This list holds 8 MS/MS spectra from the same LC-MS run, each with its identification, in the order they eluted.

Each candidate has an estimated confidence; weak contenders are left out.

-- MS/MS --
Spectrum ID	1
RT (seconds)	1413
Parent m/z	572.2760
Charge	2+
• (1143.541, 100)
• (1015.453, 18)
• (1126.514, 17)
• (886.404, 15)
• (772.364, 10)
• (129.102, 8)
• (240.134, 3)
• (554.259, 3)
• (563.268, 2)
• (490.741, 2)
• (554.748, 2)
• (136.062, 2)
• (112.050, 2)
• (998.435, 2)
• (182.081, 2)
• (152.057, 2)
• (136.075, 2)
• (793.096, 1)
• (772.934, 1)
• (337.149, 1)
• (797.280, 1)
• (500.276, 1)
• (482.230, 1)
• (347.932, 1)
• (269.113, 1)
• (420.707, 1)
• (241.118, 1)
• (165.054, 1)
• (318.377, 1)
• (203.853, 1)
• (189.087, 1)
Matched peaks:
136.075: imm(Y)
182.081: y_1
240.134: b_2-H2O
241.118: b_2-NH3
269.113: y_2
563.268: precursor-H2O 2+
772.364: y_6
886.404: y_7
1015.453: y_8
1143.541: precursor
Possible sequences:
1. KENPRYSSY | 0.99
Backbone bonds with an ion: 5 of 8

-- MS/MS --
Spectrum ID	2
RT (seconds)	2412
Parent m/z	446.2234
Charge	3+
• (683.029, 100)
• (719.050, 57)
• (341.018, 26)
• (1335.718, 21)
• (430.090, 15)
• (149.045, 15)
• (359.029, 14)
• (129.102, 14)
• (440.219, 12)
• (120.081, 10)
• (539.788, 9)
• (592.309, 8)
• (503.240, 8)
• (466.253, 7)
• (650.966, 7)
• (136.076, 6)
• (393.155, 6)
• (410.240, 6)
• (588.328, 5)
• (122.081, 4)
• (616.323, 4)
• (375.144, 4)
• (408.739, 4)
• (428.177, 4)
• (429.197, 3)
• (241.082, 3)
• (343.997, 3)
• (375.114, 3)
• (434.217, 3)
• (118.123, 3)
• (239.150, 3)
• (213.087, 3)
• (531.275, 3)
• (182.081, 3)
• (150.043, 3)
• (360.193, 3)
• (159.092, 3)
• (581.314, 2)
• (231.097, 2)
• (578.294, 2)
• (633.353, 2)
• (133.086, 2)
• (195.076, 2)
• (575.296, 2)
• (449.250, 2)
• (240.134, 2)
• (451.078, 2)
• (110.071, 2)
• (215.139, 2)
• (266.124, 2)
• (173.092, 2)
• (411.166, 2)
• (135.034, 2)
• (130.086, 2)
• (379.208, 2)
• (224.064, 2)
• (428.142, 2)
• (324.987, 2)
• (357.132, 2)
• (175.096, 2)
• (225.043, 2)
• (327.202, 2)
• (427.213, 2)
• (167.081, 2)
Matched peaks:
110.071: imm(H)
120.081: imm(F)
136.076: imm(Y)
182.081: y_1
231.097: a_2
241.082: b_2-H2O
360.193: y_8 3+
408.739: y_6 2+
440.219: precursor-H2O 3+
466.253: y_7 2+
531.275: y_8-NH3 2+
539.788: y_8 2+
575.296: y_4
578.294: b_9 2+
Possible sequences:
1. EEFDKLHQKY | 0.90
Backbone bonds with an ion: 5 of 9

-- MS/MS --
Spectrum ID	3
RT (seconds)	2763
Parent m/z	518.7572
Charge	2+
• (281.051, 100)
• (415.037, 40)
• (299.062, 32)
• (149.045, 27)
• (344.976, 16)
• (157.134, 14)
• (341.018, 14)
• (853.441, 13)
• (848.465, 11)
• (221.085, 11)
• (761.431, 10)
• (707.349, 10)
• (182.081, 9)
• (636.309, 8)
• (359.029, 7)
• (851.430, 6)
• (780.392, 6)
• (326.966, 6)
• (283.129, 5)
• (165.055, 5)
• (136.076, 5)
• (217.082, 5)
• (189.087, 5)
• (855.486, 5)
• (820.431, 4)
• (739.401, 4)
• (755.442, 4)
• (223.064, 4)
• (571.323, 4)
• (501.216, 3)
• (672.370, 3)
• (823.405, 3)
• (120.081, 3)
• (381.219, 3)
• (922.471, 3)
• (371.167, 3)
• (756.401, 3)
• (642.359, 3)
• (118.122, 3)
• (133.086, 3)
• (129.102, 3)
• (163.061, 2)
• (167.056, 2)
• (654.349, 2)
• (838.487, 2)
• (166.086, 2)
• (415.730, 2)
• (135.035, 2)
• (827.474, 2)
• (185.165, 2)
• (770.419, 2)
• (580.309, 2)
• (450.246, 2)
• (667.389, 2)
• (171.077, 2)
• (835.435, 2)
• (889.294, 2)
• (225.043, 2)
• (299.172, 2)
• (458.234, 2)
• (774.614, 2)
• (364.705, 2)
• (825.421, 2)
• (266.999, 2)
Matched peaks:
120.081: imm(F)
166.086: y_1
189.087: a_2
217.082: b_2
450.246: y_3
636.309: y_5
707.349: y_6
820.431: y_7
Possible sequences:
1. SELAGEQRF | 0.90
Backbone bonds with an ion: 5 of 8
Looks chimeric with: AINSKQLTY/2 at m/z 519.29, with y_1 182.081, y_2 283.129, b_3 299.172, b_6 642.359, y_6 739.401, b_7 755.442, y_7 853.441

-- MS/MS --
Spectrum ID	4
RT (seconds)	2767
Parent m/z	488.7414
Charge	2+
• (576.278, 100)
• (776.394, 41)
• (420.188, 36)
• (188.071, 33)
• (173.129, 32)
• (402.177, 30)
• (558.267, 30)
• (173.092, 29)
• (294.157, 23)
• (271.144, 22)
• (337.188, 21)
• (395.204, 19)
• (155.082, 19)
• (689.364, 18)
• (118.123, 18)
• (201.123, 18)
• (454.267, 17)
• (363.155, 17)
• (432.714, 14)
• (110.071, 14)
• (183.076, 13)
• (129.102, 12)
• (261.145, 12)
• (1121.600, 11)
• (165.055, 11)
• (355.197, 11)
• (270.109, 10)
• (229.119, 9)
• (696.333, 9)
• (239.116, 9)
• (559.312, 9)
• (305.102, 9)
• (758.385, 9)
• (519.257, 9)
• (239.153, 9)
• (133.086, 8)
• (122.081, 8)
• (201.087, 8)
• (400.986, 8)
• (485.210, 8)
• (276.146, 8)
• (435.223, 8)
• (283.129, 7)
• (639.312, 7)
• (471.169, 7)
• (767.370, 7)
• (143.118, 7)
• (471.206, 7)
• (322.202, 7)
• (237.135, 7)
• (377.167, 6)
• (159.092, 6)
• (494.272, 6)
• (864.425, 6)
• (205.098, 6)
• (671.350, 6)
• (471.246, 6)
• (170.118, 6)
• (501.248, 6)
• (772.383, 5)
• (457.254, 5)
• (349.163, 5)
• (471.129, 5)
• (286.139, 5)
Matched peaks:
110.071: imm(H)
173.092: a_2
173.129: int. SL-CO
183.076: b_2-H2O
201.087: b_2
201.123: int. SL
237.135: int. VH
239.116: int. HT
270.109: b_3-H2O
283.129: y_2
294.157: int. GVH
395.204: int. GVHT
402.177: y_3-H2O
420.188: y_3
501.248: y_4-H2O
519.257: y_4
558.267: y_5-H2O
576.278: y_5
671.350: y_6-H2O
689.364: y_6
758.385: y_7-H2O
776.394: y_7
Possible sequences:
1. EASLGVHTY | 0.99
Backbone bonds with an ion: 6 of 8

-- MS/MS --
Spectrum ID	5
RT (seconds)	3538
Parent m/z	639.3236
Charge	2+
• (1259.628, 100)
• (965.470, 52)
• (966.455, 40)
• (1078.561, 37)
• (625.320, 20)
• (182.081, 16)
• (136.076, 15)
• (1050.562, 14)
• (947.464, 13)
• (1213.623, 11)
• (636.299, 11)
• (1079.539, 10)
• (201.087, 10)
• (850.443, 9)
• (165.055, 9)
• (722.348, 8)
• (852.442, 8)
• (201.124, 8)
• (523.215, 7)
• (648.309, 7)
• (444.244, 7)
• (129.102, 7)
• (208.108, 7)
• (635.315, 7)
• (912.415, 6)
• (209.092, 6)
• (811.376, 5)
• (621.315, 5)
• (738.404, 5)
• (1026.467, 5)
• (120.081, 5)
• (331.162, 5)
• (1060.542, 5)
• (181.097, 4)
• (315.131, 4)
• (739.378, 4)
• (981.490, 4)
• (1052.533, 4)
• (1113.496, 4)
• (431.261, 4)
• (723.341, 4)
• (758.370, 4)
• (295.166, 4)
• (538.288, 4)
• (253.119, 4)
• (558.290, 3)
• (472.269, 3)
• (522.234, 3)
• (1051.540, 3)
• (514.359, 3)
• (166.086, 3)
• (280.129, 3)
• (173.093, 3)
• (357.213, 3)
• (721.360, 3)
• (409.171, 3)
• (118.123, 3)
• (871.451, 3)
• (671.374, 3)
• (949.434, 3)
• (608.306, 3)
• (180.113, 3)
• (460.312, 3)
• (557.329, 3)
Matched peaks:
136.076: imm(Y)
173.093: int. AE-CO
182.081: y_1
201.087: int. AE
201.124: int. IS
208.108: b_2-H2O
209.092: b_2-NH3
280.129: b_3-NH3
295.166: y_2
315.131: int. AEN
331.162: int. SKD
357.213: int. KDL
409.171: b_4-NH3
444.244: int. ISKD
522.234: b_5-H2O
523.215: b_5-NH3
538.288: y_4
625.320: y_5
635.315: b_6-H2O
636.299: b_6-NH3
722.348: b_7-H2O
738.404: y_6
850.443: b_8-H2O
852.442: y_7
965.470: b_9-H2O
966.455: b_9-NH3
981.490: y_8
1052.533: y_9
1078.561: b_10-H2O
1079.539: b_10-NH3
Possible sequences:
1. QPAENISKDLY | 0.99
Backbone bonds with an ion: 8 of 10

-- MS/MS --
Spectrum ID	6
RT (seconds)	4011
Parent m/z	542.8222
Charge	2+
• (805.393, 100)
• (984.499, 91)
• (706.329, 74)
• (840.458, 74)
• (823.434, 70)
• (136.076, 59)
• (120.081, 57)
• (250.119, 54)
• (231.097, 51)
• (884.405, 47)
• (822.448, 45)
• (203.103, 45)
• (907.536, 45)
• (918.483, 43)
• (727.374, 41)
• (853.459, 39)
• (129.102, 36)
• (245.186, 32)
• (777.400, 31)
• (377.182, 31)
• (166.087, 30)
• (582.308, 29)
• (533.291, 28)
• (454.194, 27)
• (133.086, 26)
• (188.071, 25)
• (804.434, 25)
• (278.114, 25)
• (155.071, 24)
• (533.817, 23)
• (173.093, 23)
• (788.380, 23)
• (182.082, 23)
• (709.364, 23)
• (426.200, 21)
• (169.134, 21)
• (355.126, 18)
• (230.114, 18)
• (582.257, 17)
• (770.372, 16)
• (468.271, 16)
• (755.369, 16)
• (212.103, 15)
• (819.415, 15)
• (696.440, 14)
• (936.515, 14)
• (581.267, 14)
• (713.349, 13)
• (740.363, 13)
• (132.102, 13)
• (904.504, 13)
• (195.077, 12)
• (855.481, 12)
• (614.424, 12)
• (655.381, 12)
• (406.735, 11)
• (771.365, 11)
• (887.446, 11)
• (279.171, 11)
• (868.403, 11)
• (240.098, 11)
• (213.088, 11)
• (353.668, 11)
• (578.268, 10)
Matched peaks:
132.102: y_1
230.114: a_2
240.098: b_2-H2O
245.186: y_2
355.126: b_3-NH3
454.194: b_4-NH3
468.271: b_8-H2O 2+
533.817: precursor-H2O 2+
581.267: b_5-H2O
582.257: b_5-NH3
614.424: y_5
709.364: b_6-H2O
727.374: b_6
822.448: b_7-H2O
823.434: b_7-NH3
840.458: b_7
936.515: b_8-NH3
Possible sequences:
1. QENVQKIIL | 0.99
Backbone bonds with an ion: 4 of 8
Looks chimeric with: RYSGNQVLF/2 at m/z 542.28, with y_1 166.087, y_2 279.171, b_5 578.268, b_6 706.329, b_7 805.393, b_8 918.483

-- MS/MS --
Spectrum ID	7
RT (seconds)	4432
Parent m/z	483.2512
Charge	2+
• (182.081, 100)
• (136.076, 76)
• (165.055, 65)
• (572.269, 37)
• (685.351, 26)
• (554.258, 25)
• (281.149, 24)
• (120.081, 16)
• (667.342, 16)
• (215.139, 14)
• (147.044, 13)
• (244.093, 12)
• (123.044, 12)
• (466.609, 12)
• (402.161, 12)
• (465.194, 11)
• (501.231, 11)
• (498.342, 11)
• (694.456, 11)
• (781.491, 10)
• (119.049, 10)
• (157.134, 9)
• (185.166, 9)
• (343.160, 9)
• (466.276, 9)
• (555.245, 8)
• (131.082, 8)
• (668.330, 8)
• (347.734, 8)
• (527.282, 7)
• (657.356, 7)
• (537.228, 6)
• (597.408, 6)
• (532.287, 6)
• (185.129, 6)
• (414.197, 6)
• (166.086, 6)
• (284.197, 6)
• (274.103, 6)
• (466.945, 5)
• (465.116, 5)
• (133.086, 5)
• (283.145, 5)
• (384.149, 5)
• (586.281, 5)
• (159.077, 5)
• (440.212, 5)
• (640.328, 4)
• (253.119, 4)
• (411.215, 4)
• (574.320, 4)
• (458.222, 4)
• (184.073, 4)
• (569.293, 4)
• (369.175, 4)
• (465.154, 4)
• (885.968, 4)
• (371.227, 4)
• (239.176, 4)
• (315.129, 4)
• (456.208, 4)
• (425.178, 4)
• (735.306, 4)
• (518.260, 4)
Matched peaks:
131.082: a_2
136.076: imm(Y)
157.134: int. AL-CO
159.077: b_2
182.081: y_1
185.129: int. AL
244.093: int. DQ
274.103: b_3
281.149: y_2
284.197: int. VAL
315.129: int. ADQ
343.160: int. DQV
384.149: b_4-H2O
402.161: b_4
414.197: int. ADQV
501.231: b_5
554.258: b_6-H2O
555.245: b_6-NH3
572.269: b_6
657.356: a_7
667.342: b_7-H2O
668.330: b_7-NH3
685.351: b_7
Possible sequences:
1. SADQVALVY | 0.99
Backbone bonds with an ion: 7 of 8

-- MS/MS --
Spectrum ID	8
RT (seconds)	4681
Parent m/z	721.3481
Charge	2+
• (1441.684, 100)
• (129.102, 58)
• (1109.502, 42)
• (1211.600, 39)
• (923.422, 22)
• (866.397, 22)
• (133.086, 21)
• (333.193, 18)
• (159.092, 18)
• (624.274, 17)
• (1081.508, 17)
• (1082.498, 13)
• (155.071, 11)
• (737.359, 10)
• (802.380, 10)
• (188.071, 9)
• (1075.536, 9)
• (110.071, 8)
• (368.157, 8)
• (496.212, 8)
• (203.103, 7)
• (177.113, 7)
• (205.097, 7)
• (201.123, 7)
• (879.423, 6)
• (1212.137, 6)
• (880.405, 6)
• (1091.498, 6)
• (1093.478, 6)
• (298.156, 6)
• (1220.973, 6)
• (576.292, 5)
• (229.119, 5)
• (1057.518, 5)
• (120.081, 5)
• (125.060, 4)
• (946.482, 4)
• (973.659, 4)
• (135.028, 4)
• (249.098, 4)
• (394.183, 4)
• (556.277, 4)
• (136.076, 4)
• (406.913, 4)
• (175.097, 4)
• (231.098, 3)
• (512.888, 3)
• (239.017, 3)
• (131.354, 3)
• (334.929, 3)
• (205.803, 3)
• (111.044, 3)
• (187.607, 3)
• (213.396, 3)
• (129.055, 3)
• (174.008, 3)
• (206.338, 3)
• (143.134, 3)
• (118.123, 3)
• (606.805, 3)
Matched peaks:
110.071: imm(H)
159.092: imm(W)
203.103: a_2
205.097: y_1
231.098: b_2
333.193: y_2
368.157: b_3
394.183: int. HQQ
496.212: b_4
576.292: y_4
624.274: b_5
737.359: b_6
866.397: b_7
923.422: b_8
946.482: y_7
1057.518: y_8-NH3
1081.508: a_9
1091.498: b_9-H2O
1109.502: b_9
1211.600: y_9
1441.684: precursor
Possible sequences:
1. TEHQQLEGWKW | 0.99
Backbone bonds with an ion: 9 of 10

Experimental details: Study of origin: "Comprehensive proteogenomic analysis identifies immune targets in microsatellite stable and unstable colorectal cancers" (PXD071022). Derived from Homo sapiens. Conditions of this sample: material: primary tumor tissue (sigmoid colon); clinical group: colon adenocarcinoma; extract: HLA class I peptides (W6/32 immunoprecipitation). The peptides were not produced by a protease digestion step. Acquired on Orbitrap Ascend.